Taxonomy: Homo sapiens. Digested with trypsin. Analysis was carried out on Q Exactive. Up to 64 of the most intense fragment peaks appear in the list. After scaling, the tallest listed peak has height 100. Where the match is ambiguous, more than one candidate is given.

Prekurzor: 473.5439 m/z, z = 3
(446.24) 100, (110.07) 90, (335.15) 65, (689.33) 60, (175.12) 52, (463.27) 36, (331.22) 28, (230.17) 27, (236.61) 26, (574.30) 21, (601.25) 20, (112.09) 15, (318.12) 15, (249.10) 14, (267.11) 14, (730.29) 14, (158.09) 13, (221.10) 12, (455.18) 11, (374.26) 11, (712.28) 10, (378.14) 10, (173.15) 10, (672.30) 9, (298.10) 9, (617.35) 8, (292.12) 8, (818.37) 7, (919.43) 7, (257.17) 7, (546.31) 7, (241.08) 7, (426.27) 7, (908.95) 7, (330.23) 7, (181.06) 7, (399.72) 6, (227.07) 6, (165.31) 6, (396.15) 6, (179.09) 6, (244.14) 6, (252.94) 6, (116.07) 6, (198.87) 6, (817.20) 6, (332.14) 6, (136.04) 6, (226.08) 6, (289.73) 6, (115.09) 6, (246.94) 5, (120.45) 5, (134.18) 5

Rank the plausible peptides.
[TMT6plex]-TDQDEEHC[Carbamidomethyl]R
Estimated probability: 0.99
Not ruled out: none

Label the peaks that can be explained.
- 175.12: y1
- 335.15: y2
- 236.61: y3^2+
- 601.25: y4
- 730.29: y5
- 331.22: b1
- 446.24: b2
- 574.30: b3
- 689.33: b4
- 818.37: b5
- 158.09: y1-17
- 318.12: y2-17
- 455.18: y3-17
- 292.12: y4-18^2+
- 712.28: y5-18
- 672.30: b4-17
- 546.31: a3
- 249.10: int EH-18
- 267.11: int EH
- 298.10: int HC[Carbamidomethyl]
- 378.14: int EEH-18
- 396.15: int EEH
- 110.07: imm(H)
- 112.09: imm(R-17)
- 230.17: whole tag

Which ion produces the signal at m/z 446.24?
Peak at m/z 446.24, assigned b2: the first 2 residues (TD), charge 1+.

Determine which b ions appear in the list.
b1, b2, b3, b4 and b5.

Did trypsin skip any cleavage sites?
No.